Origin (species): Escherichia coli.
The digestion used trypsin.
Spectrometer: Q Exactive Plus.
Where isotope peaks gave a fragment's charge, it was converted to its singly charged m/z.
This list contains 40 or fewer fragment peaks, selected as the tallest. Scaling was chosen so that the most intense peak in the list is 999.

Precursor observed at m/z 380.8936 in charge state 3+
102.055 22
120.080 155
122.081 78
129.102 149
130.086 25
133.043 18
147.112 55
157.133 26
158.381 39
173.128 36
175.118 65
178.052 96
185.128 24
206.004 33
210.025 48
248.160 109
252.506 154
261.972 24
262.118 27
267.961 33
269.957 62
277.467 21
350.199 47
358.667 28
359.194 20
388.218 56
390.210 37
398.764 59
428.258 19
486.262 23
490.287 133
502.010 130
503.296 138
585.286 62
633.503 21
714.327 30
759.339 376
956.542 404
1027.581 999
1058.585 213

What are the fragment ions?
- 133.043: immonium C(cam)
- 157.133: a2
- 175.118: y1
- 185.128: b2
- 398.764: y7^2
- 428.258: y4
- 956.542: y8
- 1027.581: y9

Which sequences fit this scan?
IAC[Carbamidomethyl]VRIPVGR - 0.98

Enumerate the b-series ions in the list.
b2.

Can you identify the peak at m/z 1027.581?
m/z 1027.581 is identified as y9, representing the last 9 residues (ACVRIPVGR), charge 1+.

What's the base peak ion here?
Ion y9 is the peak at m/z 1027.581: the last 9 residues (ACVRIPVGR), charge 1+.

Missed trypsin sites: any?
1 found, after R5.